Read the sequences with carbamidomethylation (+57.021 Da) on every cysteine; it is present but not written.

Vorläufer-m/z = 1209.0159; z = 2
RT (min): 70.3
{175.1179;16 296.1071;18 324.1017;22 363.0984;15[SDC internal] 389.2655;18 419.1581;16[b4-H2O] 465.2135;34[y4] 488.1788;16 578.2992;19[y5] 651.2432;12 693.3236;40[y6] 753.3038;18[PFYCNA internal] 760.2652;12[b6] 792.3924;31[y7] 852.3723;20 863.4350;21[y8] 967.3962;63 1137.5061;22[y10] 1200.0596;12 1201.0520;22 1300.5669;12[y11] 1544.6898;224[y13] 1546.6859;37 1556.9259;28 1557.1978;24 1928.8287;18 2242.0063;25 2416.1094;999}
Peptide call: SFSDCYIPFYCNAVDICTGK (prob. 90%)
Theoretical neutral mass: 2416.0174 Da
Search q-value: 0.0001
Stretches of unproven order: S1-Y6, P8-F9, C11-N12, C17-K20

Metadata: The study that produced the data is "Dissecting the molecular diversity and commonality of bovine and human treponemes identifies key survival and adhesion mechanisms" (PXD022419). Conditions of this sample: organism: Treponema phagedenis; material: cell pellet. Proteolysis: trypsin. Mass spectrometer used: Q Exactive.